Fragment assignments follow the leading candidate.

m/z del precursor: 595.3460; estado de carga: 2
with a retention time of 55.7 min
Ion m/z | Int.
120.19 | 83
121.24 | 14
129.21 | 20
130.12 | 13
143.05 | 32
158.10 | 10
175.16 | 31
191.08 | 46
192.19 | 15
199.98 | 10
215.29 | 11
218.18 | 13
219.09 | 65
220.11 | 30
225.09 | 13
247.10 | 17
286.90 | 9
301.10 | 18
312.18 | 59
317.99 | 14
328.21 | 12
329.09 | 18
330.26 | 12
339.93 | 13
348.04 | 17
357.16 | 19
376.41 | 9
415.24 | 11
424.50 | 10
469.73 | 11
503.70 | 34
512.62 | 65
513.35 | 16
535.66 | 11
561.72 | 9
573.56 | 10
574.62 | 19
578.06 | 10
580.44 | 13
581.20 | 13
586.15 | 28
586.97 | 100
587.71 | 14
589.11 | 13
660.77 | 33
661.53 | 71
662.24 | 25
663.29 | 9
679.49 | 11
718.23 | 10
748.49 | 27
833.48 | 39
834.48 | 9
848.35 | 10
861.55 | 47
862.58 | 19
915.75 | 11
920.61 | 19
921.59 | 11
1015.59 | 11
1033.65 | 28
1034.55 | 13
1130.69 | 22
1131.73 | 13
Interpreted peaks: 120.19 imm F, 129.21 a_1, 158.10 y_1-17, 175.16 y_1, 312.18 y_3-17, 329.09 y_3, 357.16 b_3, 748.49 b_6, 833.48 y_7, 834.48 y_7 isotope, 861.55 b_7, 862.58 b_7 isotope, 920.61 y_8, 921.59 y_8 isotope, 1015.59 b_9, 1033.65 y_9, 1034.55 y_9 isotope
Rank 1: RISPFFIPGR (prob. 0.99)
PTMs: none
Mass error: +0.6 ppm
Observed mass: 1188.677 Da

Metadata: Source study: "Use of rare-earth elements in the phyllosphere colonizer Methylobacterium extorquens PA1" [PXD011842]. This one is from Methylorubrum extorquens PA1. The sample: strain: PA1; material: bacterial cells. Proteins were digested with trypsin. The mass spectrometer used was Orbitrap Fusion, with HCD as the fragmentation method. Expect fragment mass errors of up to 0.5 m/z.